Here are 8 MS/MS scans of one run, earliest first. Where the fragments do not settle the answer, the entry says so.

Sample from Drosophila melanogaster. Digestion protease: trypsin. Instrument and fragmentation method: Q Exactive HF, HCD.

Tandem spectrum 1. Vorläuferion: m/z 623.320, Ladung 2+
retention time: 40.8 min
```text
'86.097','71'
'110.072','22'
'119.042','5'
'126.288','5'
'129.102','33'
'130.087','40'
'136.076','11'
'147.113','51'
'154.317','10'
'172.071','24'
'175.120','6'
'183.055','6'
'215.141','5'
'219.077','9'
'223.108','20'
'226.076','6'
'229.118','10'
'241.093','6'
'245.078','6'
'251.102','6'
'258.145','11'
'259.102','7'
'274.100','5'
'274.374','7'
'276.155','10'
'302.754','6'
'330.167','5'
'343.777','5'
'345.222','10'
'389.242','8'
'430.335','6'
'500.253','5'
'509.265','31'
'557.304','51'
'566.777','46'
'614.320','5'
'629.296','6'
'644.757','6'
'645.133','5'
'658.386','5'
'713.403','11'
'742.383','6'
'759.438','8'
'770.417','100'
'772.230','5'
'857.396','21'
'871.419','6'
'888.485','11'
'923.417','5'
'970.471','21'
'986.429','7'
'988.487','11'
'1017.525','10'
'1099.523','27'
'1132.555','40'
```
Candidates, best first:
1. LN(deam)EEVRDLEK: confident, 99%
Matched peaks:
```text
'86.097','71' L/I immonium
'110.072','22' unknown
'119.042','5' unknown
'126.288','5' unknown
'129.102','33' y1-H2O
'130.087','40' y1-NH3
'136.076','11' unknown
'147.113','51' y1
'154.317','10' unknown
'172.071','24' unknown
'175.120','6' unknown
'183.055','6' unknown
'215.141','5' unknown
'219.077','9' unknown
'223.108','20' unknown
'226.076','6' unknown
'229.118','10' b2
'241.093','6' unknown
'245.078','6' internal N(deam)E
'251.102','6' unknown
'258.145','11' y2-H2O
'259.102','7' unknown
'274.100','5' unknown
'274.374','7' unknown
'276.155','10' y2
'302.754','6' unknown
'330.167','5' a3
'343.777','5' unknown
'345.222','10' unknown
'389.242','8' y3
'430.335','6' unknown
'500.253','5' y8-H2O 2+
'509.265','31' y8 2+
'557.304','51' unknown
'566.777','46' y9 2+
'614.320','5' p-H2O 2+
'629.296','6' unknown
'644.757','6' unknown
'645.133','5' unknown
'658.386','5' unknown
'713.403','11' unknown
'742.383','6' b6
'759.438','8' y6
'770.417','100' unknown
'772.230','5' unknown
'857.396','21' b7
'871.419','6' unknown
'888.485','11' y7
'923.417','5' unknown
'970.471','21' b8
'986.429','7' unknown
'988.487','11' unknown
'1017.525','10' y8
'1099.523','27' b9
'1132.555','40' y9
```

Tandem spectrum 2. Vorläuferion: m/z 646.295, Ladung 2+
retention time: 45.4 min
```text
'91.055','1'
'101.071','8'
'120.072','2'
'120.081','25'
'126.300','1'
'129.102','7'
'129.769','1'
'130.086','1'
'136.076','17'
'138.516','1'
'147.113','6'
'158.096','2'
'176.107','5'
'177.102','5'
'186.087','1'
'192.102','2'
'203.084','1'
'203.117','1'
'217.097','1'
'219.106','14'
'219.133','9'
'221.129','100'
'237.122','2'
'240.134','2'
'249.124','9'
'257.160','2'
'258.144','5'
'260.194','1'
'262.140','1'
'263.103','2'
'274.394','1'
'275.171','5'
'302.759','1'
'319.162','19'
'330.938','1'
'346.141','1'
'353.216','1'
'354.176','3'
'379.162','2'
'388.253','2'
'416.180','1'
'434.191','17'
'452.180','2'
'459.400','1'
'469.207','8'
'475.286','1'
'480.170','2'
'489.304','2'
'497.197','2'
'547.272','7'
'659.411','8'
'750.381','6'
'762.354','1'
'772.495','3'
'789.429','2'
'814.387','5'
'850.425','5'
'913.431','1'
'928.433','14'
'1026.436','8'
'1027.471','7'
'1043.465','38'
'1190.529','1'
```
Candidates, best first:
1. TFDND(-h2o)GLIDGDK: fairly confident, 85%
Matched peaks:
```text
'91.055','1' unknown
'101.071','8' unknown
'120.072','2' unknown
'120.081','25' F immonium
'126.300','1' unknown
'129.102','7' y1-H2O
'129.769','1' unknown
'130.086','1' y1-NH3
'136.076','17' unknown
'138.516','1' unknown
'147.113','6' y1
'158.096','2' unknown
'176.107','5' unknown
'177.102','5' unknown
'186.087','1' unknown
'192.102','2' unknown
'203.084','1' unknown
'203.117','1' unknown
'217.097','1' unknown
'219.106','14' unknown
'219.133','9' unknown
'221.129','100' a2
'237.122','2' unknown
'240.134','2' unknown
'249.124','9' b2
'257.160','2' unknown
'258.144','5' unknown
'260.194','1' unknown
'262.140','1' y2
'263.103','2' internal FD
'274.394','1' unknown
'275.171','5' unknown
'302.759','1' unknown
'319.162','19' y3
'330.938','1' unknown
'346.141','1' b3-H2O
'353.216','1' unknown
'354.176','3' unknown
'379.162','2' unknown
'388.253','2' unknown
'416.180','1' y4-H2O
'434.191','17' y4
'452.180','2' unknown
'459.400','1' unknown
'469.207','8' unknown
'475.286','1' unknown
'480.170','2' unknown
'489.304','2' unknown
'497.197','2' unknown
'547.272','7' y5
'659.411','8' unknown
'750.381','6' unknown
'762.354','1' unknown
'772.495','3' unknown
'789.429','2' unknown
'814.387','5' y8
'850.425','5' unknown
'913.431','1' unknown
'928.433','14' y9
'1026.436','8' y10-NH3
'1027.471','7' unknown
'1043.465','38' y10
'1190.529','1' y11
```

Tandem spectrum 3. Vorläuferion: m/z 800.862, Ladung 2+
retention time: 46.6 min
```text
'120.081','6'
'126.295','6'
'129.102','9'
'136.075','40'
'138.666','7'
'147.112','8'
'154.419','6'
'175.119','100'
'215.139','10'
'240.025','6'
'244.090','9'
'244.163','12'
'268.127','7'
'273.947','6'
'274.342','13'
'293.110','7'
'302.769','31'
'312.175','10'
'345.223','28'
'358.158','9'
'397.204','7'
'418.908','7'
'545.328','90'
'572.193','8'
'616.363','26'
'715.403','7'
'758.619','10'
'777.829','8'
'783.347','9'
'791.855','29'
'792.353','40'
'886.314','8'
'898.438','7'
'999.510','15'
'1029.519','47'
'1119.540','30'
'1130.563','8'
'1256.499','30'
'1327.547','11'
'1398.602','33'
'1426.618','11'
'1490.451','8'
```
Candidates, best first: no reliable match

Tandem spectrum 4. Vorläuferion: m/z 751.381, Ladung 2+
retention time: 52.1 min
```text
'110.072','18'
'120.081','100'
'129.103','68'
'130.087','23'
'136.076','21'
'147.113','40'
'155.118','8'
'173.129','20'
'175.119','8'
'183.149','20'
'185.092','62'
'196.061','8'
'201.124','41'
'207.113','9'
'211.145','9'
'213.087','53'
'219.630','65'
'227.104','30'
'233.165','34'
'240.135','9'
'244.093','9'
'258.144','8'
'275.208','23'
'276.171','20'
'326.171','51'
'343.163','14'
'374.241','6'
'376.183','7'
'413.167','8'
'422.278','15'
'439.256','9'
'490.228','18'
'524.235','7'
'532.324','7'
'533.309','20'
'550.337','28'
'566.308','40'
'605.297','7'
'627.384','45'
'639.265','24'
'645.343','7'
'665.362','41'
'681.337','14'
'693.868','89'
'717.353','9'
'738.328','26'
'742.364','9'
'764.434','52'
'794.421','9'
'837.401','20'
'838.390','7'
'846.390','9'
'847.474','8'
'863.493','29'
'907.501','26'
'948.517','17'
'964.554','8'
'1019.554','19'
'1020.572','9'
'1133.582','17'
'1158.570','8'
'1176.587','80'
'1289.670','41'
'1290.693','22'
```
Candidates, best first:
1. DPLN(-nh3)DTVVDQFKK: leaning, 75%
Matched peaks:
```text
'110.072','18' unknown
'120.081','100' F immonium
'129.103','68' y1-H2O
'130.087','23' y1-NH3
'136.076','21' unknown
'147.113','40' y1
'155.118','8' unknown
'173.129','20' internal TV-CO
'175.119','8' unknown
'183.149','20' internal PL-CO
'185.092','62' a2
'196.061','8' unknown
'201.124','41' internal TV
'207.113','9' unknown
'211.145','9' internal PL
'213.087','53' b2
'219.630','65' unknown
'227.104','30' unknown
'233.165','34' unknown
'240.135','9' unknown
'244.093','9' internal DQ
'258.144','8' unknown
'275.208','23' y2
'276.171','20' internal FK
'326.171','51' b3
'343.163','14' internal VDQ
'374.241','6' unknown
'376.183','7' unknown
'413.167','8' internal N(-nh3)DTV
'422.278','15' y3
'439.256','9' unknown
'490.228','18' internal VDQF
'524.235','7' internal PLN(-nh3)DT
'532.324','7' y4-H2O
'533.309','20' y4-NH3
'550.337','28' y4
'566.308','40' unknown
'605.297','7' unknown
'627.384','45' unknown
'639.265','24' b6
'645.343','7' y11 2+
'665.362','41' y5
'681.337','14' unknown
'693.868','89' y12 2+
'717.353','9' unknown
'738.328','26' b7
'742.364','9' p-H2O 2+
'764.434','52' y6
'794.421','9' unknown
'837.401','20' b8
'838.390','7' unknown
'846.390','9' unknown
'847.474','8' unknown
'863.493','29' y7
'907.501','26' unknown
'948.517','17' unknown
'964.554','8' y8
'1019.554','19' unknown
'1020.572','9' unknown
'1133.582','17' unknown
'1158.570','8' y10-H2O
'1176.587','80' y10
'1289.670','41' y11
'1290.693','22' unknown
```

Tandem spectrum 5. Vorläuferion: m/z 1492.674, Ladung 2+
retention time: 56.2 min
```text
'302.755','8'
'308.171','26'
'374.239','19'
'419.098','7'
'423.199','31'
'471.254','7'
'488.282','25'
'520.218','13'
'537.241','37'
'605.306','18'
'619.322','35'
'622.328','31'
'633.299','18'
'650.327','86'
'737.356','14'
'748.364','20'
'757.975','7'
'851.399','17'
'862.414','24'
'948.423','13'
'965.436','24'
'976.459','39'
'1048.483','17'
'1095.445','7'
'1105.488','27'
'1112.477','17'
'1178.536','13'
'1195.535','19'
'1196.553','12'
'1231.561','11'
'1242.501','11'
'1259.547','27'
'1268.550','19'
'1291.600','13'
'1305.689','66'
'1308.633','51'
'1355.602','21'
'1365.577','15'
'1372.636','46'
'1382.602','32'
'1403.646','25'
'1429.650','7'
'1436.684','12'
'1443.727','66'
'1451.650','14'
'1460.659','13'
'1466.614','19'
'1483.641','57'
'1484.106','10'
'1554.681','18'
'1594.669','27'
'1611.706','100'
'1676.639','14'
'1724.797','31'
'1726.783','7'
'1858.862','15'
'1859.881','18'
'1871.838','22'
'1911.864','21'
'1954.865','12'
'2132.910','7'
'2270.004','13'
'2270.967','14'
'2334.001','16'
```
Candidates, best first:
1. GHLDNISNNM(ox)FIGATNYENNEMNNIK picked at isotope +1: confident, 99%
Matched peaks:
```text
'302.755','8' unknown
'308.171','26' b3
'374.239','19' y3
'419.098','7' unknown
'423.199','31' b4
'471.254','7' y4-NH3
'488.282','25' y4
'520.218','13' b5-NH3
'537.241','37' b5
'605.306','18' unknown
'619.322','35' y5
'622.328','31' a6
'633.299','18' b6-NH3
'650.327','86' b6
'737.356','14' b7
'748.364','20' y6
'757.975','7' unknown
'851.399','17' b8
'862.414','24' y7
'948.423','13' b9-NH3
'965.436','24' b9
'976.459','39' y8
'1048.483','17' b10-CH4SO
'1095.445','7' b10-NH3
'1105.488','27' y9
'1112.477','17' b10
'1178.536','13' unknown
'1195.535','19' unknown
'1196.553','12' unknown
'1231.561','11' unknown
'1242.501','11' b11-NH3
'1259.547','27' b11
'1268.550','19' y10
'1291.600','13' unknown
'1305.689','66' unknown
'1308.633','51' b12-CH4SO
'1355.602','21' b12-NH3
'1365.577','15' y11-NH3
'1372.636','46' b12
'1382.602','32' y11
'1403.646','25' unknown
'1429.650','7' b13
'1436.684','12' b14-CH4SO
'1443.727','66' unknown
'1451.650','14' unknown
'1460.659','13' unknown
'1466.614','19' y12-NH3
'1483.641','57' y12
'1484.106','10' unknown
'1554.681','18' y13
'1594.669','27' y14-NH3
'1611.706','100' y14
'1676.639','14' unknown
'1724.797','31' y15
'1726.783','7' unknown
'1858.862','15' unknown
'1859.881','18' unknown
'1871.838','22' y16
'1911.864','21' unknown
'1954.865','12' unknown
'2132.910','7' y18
'2270.004','13' y20-CH4SO
'2270.967','14' unknown
'2334.001','16' y20
```

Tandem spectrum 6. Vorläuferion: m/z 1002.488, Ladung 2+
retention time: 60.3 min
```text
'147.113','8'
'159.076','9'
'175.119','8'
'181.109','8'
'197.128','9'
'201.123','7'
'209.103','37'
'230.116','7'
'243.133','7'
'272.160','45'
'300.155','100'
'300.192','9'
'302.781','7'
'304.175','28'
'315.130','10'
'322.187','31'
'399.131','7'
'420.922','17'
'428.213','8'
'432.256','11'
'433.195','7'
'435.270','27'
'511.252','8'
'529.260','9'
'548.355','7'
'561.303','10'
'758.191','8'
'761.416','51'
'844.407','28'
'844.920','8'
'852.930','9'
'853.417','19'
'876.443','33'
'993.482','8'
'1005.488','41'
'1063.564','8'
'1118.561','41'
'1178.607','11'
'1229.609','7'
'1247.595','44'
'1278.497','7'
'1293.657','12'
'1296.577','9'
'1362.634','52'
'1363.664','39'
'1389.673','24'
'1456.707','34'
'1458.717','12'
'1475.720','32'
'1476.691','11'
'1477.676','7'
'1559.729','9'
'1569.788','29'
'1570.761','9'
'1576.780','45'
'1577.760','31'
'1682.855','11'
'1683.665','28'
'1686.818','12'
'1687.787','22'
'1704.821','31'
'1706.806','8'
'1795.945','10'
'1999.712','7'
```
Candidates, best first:
1. LE(cam)QTLDELEDSLEREK: tentative, 60%
2. (cam)-LEQTLDELEDSLEREK: doubtful, 15%
Same sequence; the site is what is uncertain.
Matched peaks for the leading candidate:
```text
'147.113','8' y1
'159.076','9' unknown
'175.119','8' unknown
'181.109','8' unknown
'197.128','9' unknown
'201.123','7' internal SL
'209.103','37' unknown
'230.116','7' internal QT
'243.133','7' internal EL
'272.160','45' a2
'300.155','100' b2
'300.192','9' unknown
'302.781','7' unknown
'304.175','28' unknown
'315.130','10' internal E(cam)Q
'322.187','31' unknown
'399.131','7' unknown
'420.922','17' unknown
'428.213','8' b3
'432.256','11' y3
'433.195','7' unknown
'435.270','27' unknown
'511.252','8' b4-H2O
'529.260','9' b4
'548.355','7' unknown
'561.303','10' y4
'758.191','8' unknown
'761.416','51' y6
'844.407','28' y14-NH3 2+
'844.920','8' unknown
'852.930','9' y14 2+
'853.417','19' unknown
'876.443','33' y7
'993.482','8' p-H2O 2+
'1005.488','41' y8
'1063.564','8' unknown
'1118.561','41' y9
'1178.607','11' unknown
'1229.609','7' y10-H2O
'1247.595','44' y10
'1278.497','7' unknown
'1293.657','12' unknown
'1296.577','9' unknown
'1362.634','52' y11
'1363.664','39' unknown
'1389.673','24' unknown
'1456.707','34' unknown
'1458.717','12' y12-NH3
'1475.720','32' y12
'1476.691','11' unknown
'1477.676','7' unknown
'1559.729','9' y13-NH3
'1569.788','29' unknown
'1570.761','9' unknown
'1576.780','45' y13
'1577.760','31' unknown
'1682.855','11' unknown
'1683.665','28' unknown
'1686.818','12' y14-H2O
'1687.787','22' y14-NH3
'1704.821','31' y14
'1706.806','8' unknown
'1795.945','10' unknown
'1999.712','7' unknown
```

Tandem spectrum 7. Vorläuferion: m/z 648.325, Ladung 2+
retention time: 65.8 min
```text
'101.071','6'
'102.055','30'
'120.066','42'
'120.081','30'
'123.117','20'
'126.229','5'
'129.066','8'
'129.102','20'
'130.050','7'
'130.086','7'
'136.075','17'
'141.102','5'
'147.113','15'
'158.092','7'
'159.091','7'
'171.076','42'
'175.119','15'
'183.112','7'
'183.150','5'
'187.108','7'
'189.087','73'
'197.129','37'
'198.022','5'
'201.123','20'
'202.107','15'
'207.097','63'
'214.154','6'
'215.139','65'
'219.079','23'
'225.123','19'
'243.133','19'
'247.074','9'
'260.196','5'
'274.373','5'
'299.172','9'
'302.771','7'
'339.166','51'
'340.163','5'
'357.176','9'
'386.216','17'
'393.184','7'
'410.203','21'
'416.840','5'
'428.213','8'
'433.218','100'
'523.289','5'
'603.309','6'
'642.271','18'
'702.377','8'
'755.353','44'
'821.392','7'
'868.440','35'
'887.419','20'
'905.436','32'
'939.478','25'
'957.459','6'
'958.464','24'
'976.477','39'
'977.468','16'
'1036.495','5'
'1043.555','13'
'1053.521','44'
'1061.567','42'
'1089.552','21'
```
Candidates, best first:
1. ELNALLNDAIST plus a sodium ion in place of a proton (+21.982 Da), site not determined: fairly confident, 90%
Matched peaks:
```text
'101.071','6' unknown
'102.055','30' a1
'120.066','42' y1
'120.081','30' unknown
'123.117','20' unknown
'126.229','5' unknown
'129.066','8' unknown
'129.102','20' unknown
'130.050','7' unknown
'130.086','7' unknown
'136.075','17' unknown
'141.102','5' unknown
'147.113','15' unknown
'158.092','7' unknown
'159.091','7' unknown
'171.076','42' unknown
'175.119','15' unknown
'183.112','7' internal IS-H2O
'183.150','5' unknown
'187.108','7' unknown
'189.087','73' y2-H2O
'197.129','37' unknown
'198.022','5' unknown
'201.123','20' internal IS
'202.107','15' unknown
'207.097','63' y2
'214.154','6' unknown
'215.139','65' a2
'219.079','23' unknown
'225.123','19' b2-H2O
'243.133','19' b2
'247.074','9' unknown
'260.196','5' unknown
'274.373','5' unknown
'299.172','9' internal LNA
'302.771','7' unknown
'339.166','51' b3-H2O
'340.163','5' unknown
'357.176','9' b3
'386.216','17' unknown
'393.184','7' unknown
'410.203','21' b4-H2O
'416.840','5' unknown
'428.213','8' b4
'433.218','100' unknown
'523.289','5' b5-H2O
'603.309','6' unknown
'642.271','18' y6
'702.377','8' unknown
'755.353','44' y7
'821.392','7' unknown
'868.440','35' y8
'887.419','20' b8-H2O
'905.436','32' b8
'939.478','25' y9
'957.459','6' unknown
'958.464','24' b9-H2O
'976.477','39' b9
'977.468','16' unknown
'1036.495','5' y10-NH3
'1043.555','13' unknown
'1053.521','44' y10
'1061.567','42' a10
'1089.552','21' b10
```

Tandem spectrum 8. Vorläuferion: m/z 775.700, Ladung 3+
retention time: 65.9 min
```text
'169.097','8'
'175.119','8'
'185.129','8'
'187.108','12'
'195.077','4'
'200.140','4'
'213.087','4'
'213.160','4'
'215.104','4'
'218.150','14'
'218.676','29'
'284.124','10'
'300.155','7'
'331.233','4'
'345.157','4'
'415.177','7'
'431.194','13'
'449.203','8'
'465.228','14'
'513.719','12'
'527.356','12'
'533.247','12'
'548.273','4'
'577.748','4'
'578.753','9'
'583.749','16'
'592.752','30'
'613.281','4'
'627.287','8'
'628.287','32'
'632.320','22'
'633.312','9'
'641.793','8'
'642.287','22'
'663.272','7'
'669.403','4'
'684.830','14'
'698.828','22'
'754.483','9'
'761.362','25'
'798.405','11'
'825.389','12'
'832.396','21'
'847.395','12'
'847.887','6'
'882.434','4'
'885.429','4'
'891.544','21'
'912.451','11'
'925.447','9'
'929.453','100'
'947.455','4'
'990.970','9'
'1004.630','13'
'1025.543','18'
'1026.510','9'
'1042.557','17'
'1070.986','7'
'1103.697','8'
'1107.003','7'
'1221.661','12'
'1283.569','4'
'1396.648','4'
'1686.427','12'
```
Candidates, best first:
1. LAC(cam)SSLGGLEASVLPAEVTPC(cam)R + a calcium ion in place of two protons (+37.947 Da) (site open): fairly confident, 90%
Matched peaks:
```text
'169.097','8' unknown
'175.119','8' y1
'185.129','8' b2
'187.108','12' unknown
'195.077','4' unknown
'200.140','4' unknown
'213.087','4' unknown
'213.160','4' unknown
'215.104','4' unknown
'218.150','14' unknown
'218.676','29' unknown
'284.124','10' unknown
'300.155','7' internal AEV
'331.233','4' unknown
'345.157','4' b3
'415.177','7' y3-NH3
'431.194','13' unknown
'449.203','8' unknown
'465.228','14' y8 2+
'513.719','12' unknown
'527.356','12' unknown
'533.247','12' y4
'548.273','4' unknown
'577.748','4' unknown
'578.753','9' unknown
'583.749','16' unknown
'592.752','30' unknown
'613.281','4' unknown
'627.287','8' unknown
'628.287','32' unknown
'632.320','22' y5
'633.312','9' unknown
'641.793','8' unknown
'642.287','22' unknown
'663.272','7' unknown
'669.403','4' unknown
'684.830','14' unknown
'698.828','22' unknown
'754.483','9' unknown
'761.362','25' y6
'798.405','11' unknown
'825.389','12' unknown
'832.396','21' y7
'847.395','12' y16 2+
'847.887','6' unknown
'882.434','4' unknown
'885.429','4' unknown
'891.544','21' unknown
'912.451','11' unknown
'925.447','9' unknown
'929.453','100' y8
'947.455','4' y18 2+
'990.970','9' y19 2+
'1004.630','13' unknown
'1025.543','18' unknown
'1026.510','9' unknown
'1042.557','17' unknown
'1070.986','7' y20 2+
'1103.697','8' unknown
'1107.003','7' unknown
'1221.661','12' unknown
'1283.569','4' b13
'1396.648','4' b14
'1686.427','12' unknown
```